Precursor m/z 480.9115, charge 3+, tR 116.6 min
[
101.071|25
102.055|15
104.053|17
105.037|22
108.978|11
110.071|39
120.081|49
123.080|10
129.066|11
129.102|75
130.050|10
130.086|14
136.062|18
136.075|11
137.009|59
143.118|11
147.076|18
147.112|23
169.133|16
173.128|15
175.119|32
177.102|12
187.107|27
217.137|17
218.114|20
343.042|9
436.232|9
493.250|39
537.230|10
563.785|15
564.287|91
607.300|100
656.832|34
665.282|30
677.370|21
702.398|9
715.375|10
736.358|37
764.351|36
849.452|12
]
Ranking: {"GAVSAEQVIAGFNR, carrying a sodium ion in place of a proton (+21.982 Da) at an undetermined site": "90%"}
Peaks accounted for:
101.071: a2
120.081: imm F
129.066: b2
175.119: y1
187.107: int. VS
436.232: y3
493.250: y4
537.230: b6
563.785: y10++
564.287: y5
607.300: y11++
656.832: y12++
665.282: b7
677.370: y6
736.358: a8
764.351: b8

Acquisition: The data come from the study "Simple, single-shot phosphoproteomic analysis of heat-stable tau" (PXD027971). Organisms in this study: Macaca mulatta and Rattus norvegicus. Conditions of this sample: material: dorsolateral prefrontal cortex; time: 25.3 years of age; age group: aged; extract: heat-stable fraction, total lysate (unenriched). enzyme=trypsin. Spectrometer: Q Exactive.